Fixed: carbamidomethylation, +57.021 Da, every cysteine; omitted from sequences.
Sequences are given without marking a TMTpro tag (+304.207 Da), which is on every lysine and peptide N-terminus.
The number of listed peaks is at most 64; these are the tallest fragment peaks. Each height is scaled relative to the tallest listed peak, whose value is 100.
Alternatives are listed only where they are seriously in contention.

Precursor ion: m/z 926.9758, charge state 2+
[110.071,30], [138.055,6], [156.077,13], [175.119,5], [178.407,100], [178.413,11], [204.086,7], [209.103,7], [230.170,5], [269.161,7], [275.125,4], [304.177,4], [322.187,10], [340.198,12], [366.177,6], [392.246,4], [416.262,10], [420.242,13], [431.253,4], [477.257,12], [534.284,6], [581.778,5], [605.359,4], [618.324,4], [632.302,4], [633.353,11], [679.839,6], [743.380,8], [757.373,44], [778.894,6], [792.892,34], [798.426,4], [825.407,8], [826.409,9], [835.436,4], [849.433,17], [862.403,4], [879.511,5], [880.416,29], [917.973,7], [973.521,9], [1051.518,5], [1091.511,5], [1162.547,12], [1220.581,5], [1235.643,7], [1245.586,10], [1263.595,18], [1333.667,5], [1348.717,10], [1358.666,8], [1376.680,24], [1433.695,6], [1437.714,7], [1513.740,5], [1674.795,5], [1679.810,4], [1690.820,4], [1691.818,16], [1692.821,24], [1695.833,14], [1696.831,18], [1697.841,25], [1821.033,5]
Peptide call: DNVCSPGGATIHALH
Certainty: strong
Mods: only the fixed ones
Error: +8.0 ppm
Backbone bonds with an ion: 11 of 14
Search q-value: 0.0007
Protein's organism: Homo sapiens
Termini: one end was not made by the enzyme
Stretches of unproven order: C4-S5, P6-G8
Marked peaks: [(156.08, "y1"), (269.16, "y2"), (340.20, "y3"), (477.26, "y4"), (973.52, "y10"), (1220.58, "y12"), (1433.70, "y14"), (420.24, "b1"), (534.28, "b2"), (633.35, "b3"), (880.42, "b5"), (1091.51, "b8"), (1162.55, "b9"), (1263.60, "b10"), (1376.68, "b11"), (1513.74, "b12"), (757.37, "b12++"), (792.89, "b13++"), (849.43, "b14++"), (322.19, "y3-H2O"), (862.40, "b5-H2O"), (1245.59, "b10-H2O"), (1358.67, "b11-H2O"), (392.25, "a1"), (605.36, "a3"), (209.10, "int. HA"), (110.07, "imm H")]

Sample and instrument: Material from Homo sapiens was analysed. Recorded for this sample: strain: HCT116; material: cell lysate; extract: soluble fraction after 48-58 °C heat gradient; multiplexed treatments: water control, O-acetyl-ADP-ribose, ADP-ribose, nicotinamide, NAD, AMP (1 mM each). Protein digestion was performed with trypsin. These are HCD spectra acquired on Orbitrap Fusion Lumos.